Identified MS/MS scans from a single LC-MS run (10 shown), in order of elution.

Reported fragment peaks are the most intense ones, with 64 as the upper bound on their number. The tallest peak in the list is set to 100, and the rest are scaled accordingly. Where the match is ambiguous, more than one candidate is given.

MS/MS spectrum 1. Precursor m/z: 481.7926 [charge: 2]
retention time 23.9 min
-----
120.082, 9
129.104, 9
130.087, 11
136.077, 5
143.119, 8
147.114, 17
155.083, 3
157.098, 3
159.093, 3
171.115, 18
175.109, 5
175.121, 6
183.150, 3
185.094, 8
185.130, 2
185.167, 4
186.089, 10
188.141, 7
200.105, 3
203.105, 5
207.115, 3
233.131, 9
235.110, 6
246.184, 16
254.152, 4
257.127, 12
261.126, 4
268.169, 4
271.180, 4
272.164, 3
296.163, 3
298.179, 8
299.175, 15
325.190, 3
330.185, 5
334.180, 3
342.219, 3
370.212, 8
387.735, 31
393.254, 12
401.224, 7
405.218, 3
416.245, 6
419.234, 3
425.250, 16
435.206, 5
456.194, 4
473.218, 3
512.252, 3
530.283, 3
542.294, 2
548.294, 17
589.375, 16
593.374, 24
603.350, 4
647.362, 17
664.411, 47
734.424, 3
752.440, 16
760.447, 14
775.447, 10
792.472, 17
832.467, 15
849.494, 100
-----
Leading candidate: IGQAISFVK - high, 99%
Bonds covered: 7 of 8
Fragment ions:
mz,ion
147.114,y1
246.184,y2
393.254,y3
593.374,y5
664.411,y6
792.472,y7
849.494,y8
425.250,y8²⁺
171.115,b2
299.175,b3
370.212,b4
129.104,y1-H2O
130.087,y1-NH3
775.447,y7-NH3
387.735,y7-H2O²⁺
832.467,y8-NH3
416.245,y8-H2O²⁺
143.119,a2
271.180,a3
342.219,a4
185.130,int. AI
186.089,int. GQ
200.105,int. QA
207.115,int. SF-CO
235.110,int. SF
254.152,int. AIS-H2O
257.127,int. GQA
272.164,int. AIS
334.180,int. SFV
419.234,int. AISF
120.082,immonium F

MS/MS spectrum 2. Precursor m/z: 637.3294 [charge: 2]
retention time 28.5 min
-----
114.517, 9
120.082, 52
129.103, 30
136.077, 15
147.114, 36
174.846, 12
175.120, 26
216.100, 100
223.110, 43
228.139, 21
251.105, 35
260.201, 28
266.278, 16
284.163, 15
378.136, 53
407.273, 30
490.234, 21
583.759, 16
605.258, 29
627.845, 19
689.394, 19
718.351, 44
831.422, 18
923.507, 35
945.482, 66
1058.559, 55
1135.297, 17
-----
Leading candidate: SQINLIDDEAR - high, 99%
Bonds covered: 7 of 10
Fragment ions:
mz,ion
175.120,y1
490.234,y4
605.258,y5
718.351,y6
831.422,y7
945.482,y8
1058.559,y9
216.100,b2
228.139,int. IN

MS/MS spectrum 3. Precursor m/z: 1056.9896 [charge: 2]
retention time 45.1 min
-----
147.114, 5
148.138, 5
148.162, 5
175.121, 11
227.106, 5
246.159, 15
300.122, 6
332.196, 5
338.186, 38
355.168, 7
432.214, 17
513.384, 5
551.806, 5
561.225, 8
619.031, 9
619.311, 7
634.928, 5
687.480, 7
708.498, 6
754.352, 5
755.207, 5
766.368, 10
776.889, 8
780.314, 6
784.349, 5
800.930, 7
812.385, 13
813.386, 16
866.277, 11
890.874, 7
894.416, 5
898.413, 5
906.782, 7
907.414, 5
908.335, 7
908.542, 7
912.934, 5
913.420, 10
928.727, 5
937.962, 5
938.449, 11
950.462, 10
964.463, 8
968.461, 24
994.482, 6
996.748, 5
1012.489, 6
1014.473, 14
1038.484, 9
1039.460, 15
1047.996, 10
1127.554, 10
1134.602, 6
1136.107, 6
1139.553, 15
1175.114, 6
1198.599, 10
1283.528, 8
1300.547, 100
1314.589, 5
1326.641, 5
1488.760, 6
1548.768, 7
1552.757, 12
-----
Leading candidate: TSEENPEQALTFM[+15.9949]SAEGQK - high, 99%
Bonds covered: 10 of 18
Fragment ions:
mz,ion
147.114,y1
332.196,y3
619.311,y6
913.420,y8
1014.473,y9
1127.554,y10
1198.599,y11
1326.641,y12
1552.757,y14
776.889,y14²⁺
898.413,y16²⁺
561.225,b5
1488.760,y14-CH4SO
300.122,b3-H2O
1047.996,precursor-H2O²⁺

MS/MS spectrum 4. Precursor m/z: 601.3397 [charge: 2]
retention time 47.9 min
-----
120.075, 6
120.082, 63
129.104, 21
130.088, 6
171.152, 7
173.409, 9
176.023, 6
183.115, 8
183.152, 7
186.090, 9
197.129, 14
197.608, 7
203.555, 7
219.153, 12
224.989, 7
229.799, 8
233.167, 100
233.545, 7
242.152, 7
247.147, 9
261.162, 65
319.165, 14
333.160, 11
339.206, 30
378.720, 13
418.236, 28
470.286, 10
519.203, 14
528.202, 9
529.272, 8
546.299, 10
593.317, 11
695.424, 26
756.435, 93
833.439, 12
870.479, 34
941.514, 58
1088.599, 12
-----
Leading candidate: LFANPIQVGDK - high, 99%
Bonds covered: 6 of 10
Fragment ions:
mz,ion
319.165,y3
418.236,y4
546.299,y5
756.435,y7
378.720,y7²⁺
870.479,y8
941.514,y9
261.162,b2
129.104,y1-H2O
130.088,y1-NH3
529.272,y5-NH3
233.167,a2
186.090,int. AN
242.152,int. IQ
333.160,int. FAN
339.206,int. PIQ
120.082,immonium F

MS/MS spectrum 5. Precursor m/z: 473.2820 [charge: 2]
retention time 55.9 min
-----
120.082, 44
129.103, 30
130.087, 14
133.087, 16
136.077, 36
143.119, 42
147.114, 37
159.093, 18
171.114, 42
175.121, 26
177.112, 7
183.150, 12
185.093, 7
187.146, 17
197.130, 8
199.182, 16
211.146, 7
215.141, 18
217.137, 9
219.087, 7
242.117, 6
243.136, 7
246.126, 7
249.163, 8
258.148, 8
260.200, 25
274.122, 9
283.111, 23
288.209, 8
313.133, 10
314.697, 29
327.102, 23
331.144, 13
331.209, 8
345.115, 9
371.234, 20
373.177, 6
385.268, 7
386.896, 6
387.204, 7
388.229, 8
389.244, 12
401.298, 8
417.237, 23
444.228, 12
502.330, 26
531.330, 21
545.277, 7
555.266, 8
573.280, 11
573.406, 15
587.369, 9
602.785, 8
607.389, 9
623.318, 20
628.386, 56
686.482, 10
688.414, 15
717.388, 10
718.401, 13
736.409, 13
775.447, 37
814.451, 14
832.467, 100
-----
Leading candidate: IGSWIEIK - high, 99%
Bonds covered: 7 of 7
Fragment ions:
mz,ion
147.114,y1
260.200,y2
389.244,y3
502.330,y4
688.414,y5
775.447,y6
388.229,y6²⁺
832.467,y7
171.114,b2
258.148,b3
444.228,b4
129.103,y1-H2O
130.087,y1-NH3
371.234,y3-H2O
814.451,y7-H2O
143.119,a2
313.133,int. GSW-H2O
331.144,int. GSW
159.093,immonium W

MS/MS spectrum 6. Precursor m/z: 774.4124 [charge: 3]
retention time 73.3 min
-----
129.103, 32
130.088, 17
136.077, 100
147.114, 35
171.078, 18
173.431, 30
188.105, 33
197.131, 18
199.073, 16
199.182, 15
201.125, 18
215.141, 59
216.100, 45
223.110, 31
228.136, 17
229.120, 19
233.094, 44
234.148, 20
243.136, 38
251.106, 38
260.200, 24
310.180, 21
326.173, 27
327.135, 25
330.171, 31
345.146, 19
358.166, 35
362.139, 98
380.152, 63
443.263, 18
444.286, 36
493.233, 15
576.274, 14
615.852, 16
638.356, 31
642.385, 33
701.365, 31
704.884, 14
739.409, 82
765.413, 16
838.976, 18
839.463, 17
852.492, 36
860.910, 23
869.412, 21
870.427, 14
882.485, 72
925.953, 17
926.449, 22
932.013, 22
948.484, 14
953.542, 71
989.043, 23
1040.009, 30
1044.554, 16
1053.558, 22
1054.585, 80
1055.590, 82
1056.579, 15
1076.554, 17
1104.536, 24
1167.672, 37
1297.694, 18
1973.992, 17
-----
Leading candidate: NTENVSGLVGSHGLGAWPTPISK - fairly high, 90%
Bonds covered: 9 of 22
Fragment ions:
mz,ion
147.114,y1
234.148,y2
444.286,y4
642.385,y6
838.976,y17²⁺
882.485,y18²⁺
932.013,y19²⁺
989.043,y20²⁺
1053.558,y21²⁺
216.100,b2
345.146,b3
129.103,y1-H2O
130.088,y1-NH3
1044.554,y21-H2O²⁺
199.073,b2-NH3
327.135,b3-H2O
188.105,a2
228.136,int. GLG

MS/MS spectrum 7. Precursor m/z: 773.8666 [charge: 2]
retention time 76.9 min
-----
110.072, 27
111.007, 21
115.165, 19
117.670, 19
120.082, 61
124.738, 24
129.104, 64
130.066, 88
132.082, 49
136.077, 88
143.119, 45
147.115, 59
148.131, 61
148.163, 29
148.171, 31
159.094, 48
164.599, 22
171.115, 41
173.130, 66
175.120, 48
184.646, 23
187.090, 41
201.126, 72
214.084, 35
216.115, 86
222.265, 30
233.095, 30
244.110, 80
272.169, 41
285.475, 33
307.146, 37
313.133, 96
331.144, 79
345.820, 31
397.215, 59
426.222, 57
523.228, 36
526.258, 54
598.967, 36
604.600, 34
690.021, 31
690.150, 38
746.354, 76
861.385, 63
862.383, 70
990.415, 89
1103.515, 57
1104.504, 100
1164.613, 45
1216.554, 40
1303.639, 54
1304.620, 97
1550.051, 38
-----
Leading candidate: GWSLIEDGYESYK - high, 99%
Bonds covered: 9 of 12
Fragment ions:
mz,ion
147.115,y1
397.215,y3
526.258,y4
746.354,y6
861.385,y7
990.415,y8
1103.515,y9
1303.639,y11
244.110,b2
331.144,b3
129.104,y1-H2O
313.133,b3-H2O
426.222,b4-H2O
216.115,a2
136.077,immonium Y
159.094,immonium W

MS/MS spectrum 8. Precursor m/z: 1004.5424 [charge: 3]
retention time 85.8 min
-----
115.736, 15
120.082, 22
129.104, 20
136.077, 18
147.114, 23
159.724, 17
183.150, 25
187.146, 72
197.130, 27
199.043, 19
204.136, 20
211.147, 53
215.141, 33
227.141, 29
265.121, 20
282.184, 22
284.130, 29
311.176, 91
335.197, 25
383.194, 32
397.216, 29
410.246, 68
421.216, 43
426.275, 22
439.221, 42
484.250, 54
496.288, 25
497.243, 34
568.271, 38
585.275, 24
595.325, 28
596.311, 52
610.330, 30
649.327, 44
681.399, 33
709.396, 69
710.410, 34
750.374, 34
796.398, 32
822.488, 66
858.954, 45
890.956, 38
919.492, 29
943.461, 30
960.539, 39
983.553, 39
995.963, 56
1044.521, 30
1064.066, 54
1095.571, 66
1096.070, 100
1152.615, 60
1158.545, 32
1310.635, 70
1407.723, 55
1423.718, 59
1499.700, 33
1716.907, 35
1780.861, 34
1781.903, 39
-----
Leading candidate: IPEGVNVLPVNVPIATQYSHAAGVAYGM[+15.9949]K - fairly high, 90%
Bonds covered: 10 of 28
Fragment ions:
mz,ion
147.114,y1
585.275,y5
1499.700,y14
750.374,y14²⁺
1780.861,y17
890.956,y17²⁺
1095.571,y21²⁺
211.147,b2
397.216,b4
496.288,b5
610.330,b6
709.396,b7
822.488,b8
129.104,y1-H2O
858.954,y17-CH4SO²⁺
183.150,a2
681.399,a7
136.077,immonium Y
1096.070,y21²⁺ isotope

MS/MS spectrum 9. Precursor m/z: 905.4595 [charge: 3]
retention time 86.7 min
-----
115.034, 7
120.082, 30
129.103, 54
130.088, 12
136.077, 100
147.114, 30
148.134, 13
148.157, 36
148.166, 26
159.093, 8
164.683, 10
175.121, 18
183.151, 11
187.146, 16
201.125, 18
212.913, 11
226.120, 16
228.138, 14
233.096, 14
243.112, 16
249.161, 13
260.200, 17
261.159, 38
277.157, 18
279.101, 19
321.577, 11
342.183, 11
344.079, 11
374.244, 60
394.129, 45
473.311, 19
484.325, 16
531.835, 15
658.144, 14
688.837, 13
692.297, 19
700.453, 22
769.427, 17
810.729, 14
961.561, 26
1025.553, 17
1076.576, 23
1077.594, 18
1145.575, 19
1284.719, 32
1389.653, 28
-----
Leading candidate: YDDLNAKPLSGVDSYDNFNLVLNK - fairly high, 90%
Bonds covered: 9 of 23
Fragment ions:
mz,ion
147.114,y1
261.159,y2
374.244,y3
473.311,y4
961.561,y8
1076.576,y9
279.101,b2
394.129,b3
692.297,b6
129.103,y1-H2O
130.088,y1-NH3
201.125,int. LS
228.138,int. LN
120.082,immonium F
136.077,immonium Y

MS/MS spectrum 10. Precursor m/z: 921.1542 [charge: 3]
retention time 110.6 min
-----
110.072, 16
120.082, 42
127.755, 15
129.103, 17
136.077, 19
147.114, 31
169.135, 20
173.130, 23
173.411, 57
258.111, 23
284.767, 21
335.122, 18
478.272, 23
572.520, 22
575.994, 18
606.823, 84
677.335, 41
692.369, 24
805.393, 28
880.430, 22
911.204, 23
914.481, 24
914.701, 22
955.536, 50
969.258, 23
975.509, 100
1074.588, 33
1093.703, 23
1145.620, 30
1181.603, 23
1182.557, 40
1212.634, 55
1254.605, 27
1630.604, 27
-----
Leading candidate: RVDELASALQELGFSAVGIQGDMVQK - fairly high, 90%
Bonds covered: 8 of 25
Fragment ions:
mz,ion
147.114,y1
677.335,y6
805.393,y7
975.509,y9
1074.588,y10
1145.620,y11
955.536,b9
478.272,b9²⁺
1212.634,b11
606.823,b11²⁺
129.103,y1-H2O
258.111,int. QE
120.082,immonium F

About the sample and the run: Protease used: trypsin. Setup: Orbitrap Fusion, HCD.